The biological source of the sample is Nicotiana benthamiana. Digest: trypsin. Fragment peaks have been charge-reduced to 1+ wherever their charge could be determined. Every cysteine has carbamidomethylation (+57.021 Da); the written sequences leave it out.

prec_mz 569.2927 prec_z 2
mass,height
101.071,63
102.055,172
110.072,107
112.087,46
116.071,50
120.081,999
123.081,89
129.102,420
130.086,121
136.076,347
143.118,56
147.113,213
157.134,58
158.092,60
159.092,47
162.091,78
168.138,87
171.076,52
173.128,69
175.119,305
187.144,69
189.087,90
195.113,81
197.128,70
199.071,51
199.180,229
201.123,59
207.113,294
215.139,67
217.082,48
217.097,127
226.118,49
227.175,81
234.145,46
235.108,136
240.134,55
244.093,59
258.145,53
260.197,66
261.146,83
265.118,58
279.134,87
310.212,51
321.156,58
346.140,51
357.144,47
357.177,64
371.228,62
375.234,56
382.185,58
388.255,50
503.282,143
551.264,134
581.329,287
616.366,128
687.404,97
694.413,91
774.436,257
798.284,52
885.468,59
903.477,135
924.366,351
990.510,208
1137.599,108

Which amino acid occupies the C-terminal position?
It is lysine (K).

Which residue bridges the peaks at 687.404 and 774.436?
A difference of 87.032 is observed; it matches serine (S), residue mass 87.032.

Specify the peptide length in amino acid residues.
Peptide length = 10 residues.

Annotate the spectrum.
101.071,immonium Q
102.055,immonium E
120.081,immonium F
129.102,y1-H2O
130.086,y1-NH3
147.113,y1
207.113,a2
217.097,b2-H2O
235.108,b2
260.197,y2
346.140,b3-H2O
357.177,internal IDQ
371.228,y3-NH3
388.255,y3
503.282,y4
616.366,y5
687.404,y6
774.436,y7
885.468,y8-H2O
903.477,y8
990.510,y9

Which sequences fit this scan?
FSESAIDQIK
Reliability: very strong, 99%

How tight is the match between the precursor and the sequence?
A theoretical m/z of 569.2930 puts the error at -0.4 ppm.

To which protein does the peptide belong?
BAHD acyltransferase DCR (LOC104246631, A0A1U7YPM9, Nicotiana sylvestris), residues 246 to 255 (other genes whose proteins hold it: 2).